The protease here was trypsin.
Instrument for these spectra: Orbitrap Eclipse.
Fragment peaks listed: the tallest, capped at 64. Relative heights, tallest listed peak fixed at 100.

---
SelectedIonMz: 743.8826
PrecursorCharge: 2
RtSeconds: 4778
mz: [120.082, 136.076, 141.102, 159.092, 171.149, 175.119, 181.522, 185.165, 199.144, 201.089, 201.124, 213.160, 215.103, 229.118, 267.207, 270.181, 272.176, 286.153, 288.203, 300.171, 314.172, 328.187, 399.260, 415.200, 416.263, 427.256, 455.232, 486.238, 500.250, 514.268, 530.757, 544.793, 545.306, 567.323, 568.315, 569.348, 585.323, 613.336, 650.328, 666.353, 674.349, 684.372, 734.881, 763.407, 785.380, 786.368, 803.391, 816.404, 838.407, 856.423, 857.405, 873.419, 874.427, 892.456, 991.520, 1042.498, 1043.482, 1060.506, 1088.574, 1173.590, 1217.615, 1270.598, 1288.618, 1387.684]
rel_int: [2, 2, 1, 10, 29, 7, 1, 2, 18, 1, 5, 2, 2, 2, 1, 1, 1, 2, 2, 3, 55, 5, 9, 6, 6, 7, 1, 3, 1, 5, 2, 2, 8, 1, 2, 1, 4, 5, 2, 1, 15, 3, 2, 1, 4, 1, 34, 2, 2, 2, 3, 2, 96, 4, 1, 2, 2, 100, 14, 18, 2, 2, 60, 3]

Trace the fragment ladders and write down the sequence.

The precursor at m/z 743.8826 with charge 2+ has a neutral mass of 1485.751 Da.

y series from the C-terminal end, starting value H2O + H+ (19.018):
y1 175.119: +156.101 = R
y2 288.203: +113.084 = L/I
y3 416.263: +128.060 = Q
y4 545.306: +129.043 = E
y5 674.349: +129.043 = E
y6 803.391: +129.042 = E
y7 874.427: +71.036 = A
y8 1060.506: +186.079 = W
y9 1173.590: +113.084 = L/I
y10 1288.618: +115.028 = D
y11 1387.684: +99.066 = V
From: last y ion; to: whole peptide (MH+); difference: 99.07 = V

From a start of one proton (1.007), the b ions read from the N-terminal end:
b2 199.144: +198.137 = perhaps V + V
b3 314.172: +115.028 = D
b4 427.256: +113.084 = L/I
b5 613.336: +186.080 = W
b6 684.372: +71.036 = A

The match is the peptide VVDLWAEEEQLR. Its calculated mass is 1485.746 Da. The mass differences alone cannot distinguish L from I.

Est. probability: 0.99
Marked peaks: 159.092 is imm W, 171.149 is a2, 175.119 is y1, 199.144 is b2, 201.089 is int(AE), 201.124 is int(DL-CO), 215.103 is int(VD), 229.118 is int(DL), 272.176 is int(LW-CO), 288.203 is y2, 300.171 is int(LW), 314.172 is b3, 328.187 is int(VDL), 399.260 is a4, 415.200 is int(DLW), 416.263 is y3, 427.256 is b4, 486.238 is int(DLWA), 500.250 is int(LWAE), 514.268 is int(VDLW), 530.757 is y8++, 545.306 is y4, 613.336 is b5, 674.349 is y5, 684.372 is b6, 734.881 is prec-H2O++, 785.380 is y6-H2O, 786.368 is y6-NH3, 803.391 is y6, 856.423 is y7-H2O, 857.405 is y7-NH3, 874.427 is y7, 1042.498 is y8-H2O, 1043.482 is y8-NH3, 1060.506 is y8, 1173.590 is y9, 1270.598 is y10-H2O, 1288.618 is y10, 1387.684 is y11